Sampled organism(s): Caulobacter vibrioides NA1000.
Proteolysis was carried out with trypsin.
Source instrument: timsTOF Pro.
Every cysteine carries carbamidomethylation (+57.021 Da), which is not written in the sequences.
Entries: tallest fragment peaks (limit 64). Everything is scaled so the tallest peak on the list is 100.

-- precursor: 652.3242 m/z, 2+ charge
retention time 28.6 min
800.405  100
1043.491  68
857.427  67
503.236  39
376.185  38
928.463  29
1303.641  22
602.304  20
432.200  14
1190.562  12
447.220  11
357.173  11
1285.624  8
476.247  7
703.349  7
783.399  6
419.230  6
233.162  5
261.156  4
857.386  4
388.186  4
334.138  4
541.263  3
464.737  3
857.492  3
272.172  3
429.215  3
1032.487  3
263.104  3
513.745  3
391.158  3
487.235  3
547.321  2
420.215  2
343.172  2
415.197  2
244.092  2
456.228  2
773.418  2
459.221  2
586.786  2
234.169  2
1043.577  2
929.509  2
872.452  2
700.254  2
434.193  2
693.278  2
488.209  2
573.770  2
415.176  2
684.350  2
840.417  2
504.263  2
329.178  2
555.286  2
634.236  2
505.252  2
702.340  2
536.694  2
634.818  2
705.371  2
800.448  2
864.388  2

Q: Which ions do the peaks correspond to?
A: 233.162 [a2], 244.092 [int. DAG], 261.156 [b2], 263.104 [int. FD], 272.172 [y2], 334.138 [int. FDA], 343.172 [y6-H2O++], 376.185 [b3], 391.158 [int. FDAG], 415.176 [y3-NH3], 419.230 [a4], 420.215 [y8-H2O++], 429.215 [y8++], 432.200 [y3], 447.220 [b4], 456.228 [y9-NH3++], 464.737 [y9++], 503.236 [y4], 513.745 [y10-NH3++], 586.786 [y11-H2O++], 602.304 [y5], 702.340 [b7], 703.349 [y6], 783.399 [b8-H2O], 800.405 [y7], 840.417 [y8-NH3], 857.427 [y8], 872.452 [b9], 928.463 [y9], 1032.487 [b10], 1043.491 [y10], 1190.562 [y11], 1303.641 [precursor]

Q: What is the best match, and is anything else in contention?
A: LFDAGPTVACPR
Estimated probability: 0.99
Lower-ranked matches: none found

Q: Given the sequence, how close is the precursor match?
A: Error in ppm: -4.0 (calculated m/z 652.3268).

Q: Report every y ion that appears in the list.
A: y2, y3, y4, y5, y6, y7, y8, y9, y10 and y11.